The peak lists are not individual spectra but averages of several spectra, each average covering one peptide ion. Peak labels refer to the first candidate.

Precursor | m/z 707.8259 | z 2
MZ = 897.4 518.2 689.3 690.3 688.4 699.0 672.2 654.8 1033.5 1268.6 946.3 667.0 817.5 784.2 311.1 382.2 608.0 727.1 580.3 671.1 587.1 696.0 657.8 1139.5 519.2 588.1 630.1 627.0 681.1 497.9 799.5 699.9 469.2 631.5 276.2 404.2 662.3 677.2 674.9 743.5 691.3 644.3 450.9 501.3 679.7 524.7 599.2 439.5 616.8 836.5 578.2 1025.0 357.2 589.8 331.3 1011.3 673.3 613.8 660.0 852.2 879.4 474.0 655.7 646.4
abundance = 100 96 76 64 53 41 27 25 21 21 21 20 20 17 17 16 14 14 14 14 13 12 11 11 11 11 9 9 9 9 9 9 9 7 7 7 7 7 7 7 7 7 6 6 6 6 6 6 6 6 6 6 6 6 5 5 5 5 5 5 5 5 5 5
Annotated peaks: 276.2: y_2, 404.2: y_3, 518.2: y_4, 688.4: y_6, 817.5: y_7, 1033.5: y_9, 616.8: y_11++, 311.1: b_3, 382.2: b_4, 469.2: b_5, 784.2: b_8, 897.4: b_9, 1011.3: b_10, 1139.5: b_11, 1268.6: b_12, 501.3: y_4-NH3, 608.0: y_11-H2O++, 580.3: b_6-H2O, 879.4: b_9-H2O, 699.0: prec-H2O++, 519.2: y_4 M+1
Candidate: Q(pyro)AQASEEGINQEK
Chance of being right: 99%
Monoisotopic mass: 1413.6372 Da; Protein: RbAp48-related WD40 repeat-containing protein prw1 (prw1, O14021); Protein positions: 12-24; Protein's organism: Schizosaccharomyces pombe

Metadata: The sample derives from Schizosaccharomyces pombe. The fragmentation method was CID. Fragment masses are of low resolution, good to about 0.5 m/z.